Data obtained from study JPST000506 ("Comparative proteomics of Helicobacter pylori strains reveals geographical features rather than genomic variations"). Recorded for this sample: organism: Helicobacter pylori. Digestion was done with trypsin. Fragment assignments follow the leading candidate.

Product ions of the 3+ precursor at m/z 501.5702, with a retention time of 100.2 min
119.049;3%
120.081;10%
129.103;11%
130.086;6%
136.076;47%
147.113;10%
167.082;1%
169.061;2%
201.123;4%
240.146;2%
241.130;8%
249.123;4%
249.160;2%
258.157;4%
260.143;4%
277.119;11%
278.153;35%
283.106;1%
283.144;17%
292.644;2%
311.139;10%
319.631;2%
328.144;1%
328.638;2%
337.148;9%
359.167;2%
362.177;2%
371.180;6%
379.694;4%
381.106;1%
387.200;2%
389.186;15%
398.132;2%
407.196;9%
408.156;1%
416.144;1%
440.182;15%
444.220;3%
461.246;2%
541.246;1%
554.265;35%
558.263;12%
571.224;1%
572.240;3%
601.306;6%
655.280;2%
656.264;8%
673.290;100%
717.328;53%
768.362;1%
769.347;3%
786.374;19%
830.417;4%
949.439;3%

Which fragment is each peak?
147.113 y(1)+; 278.153 y(2)+; 407.196 y(3)+; 554.265 y(4)+; 717.328 y(5)+; 359.167 y(5)++; 830.417 y(6)+; 258.157 b(2)+; 387.200 b(3)+; 444.220 b(4)+; 558.263 b(5)+; 673.290 b(6)+; 337.148 b(6)++; 786.374 b(7)+; 949.439 b(8)+; 129.103 y(1)-H2O+; 130.086 y(1)-NH3+; 260.143 y(2)-H2O+; 389.186 y(3)-H2O+; 240.146 b(2)-H2O+; 241.130 b(2)-NH3+; 655.280 b(6)-H2O+; 656.264 b(6)-NH3+; 328.144 b(6)-H2O++; 328.638 b(6)-NH3++; 768.362 b(7)-H2O+; 769.347 b(7)-NH3+; 249.123 internal FE-CO; 277.119 internal FE; 283.144 internal YF-CO; 311.139 internal YF; 408.156 internal FEM; 416.144 internal EGND; 440.182 internal YFE; 571.224 internal YFEM; 120.081 imm F; 136.076 imm Y

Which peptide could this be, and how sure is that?
TREGNDLYFEMK
Chance of being right: 0.99
Other possibilities: none close

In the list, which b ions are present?
b2, b3, b4, b5, b6, b7 and b8.

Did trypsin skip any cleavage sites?
Yes, 1; the enzyme did not cut after R2.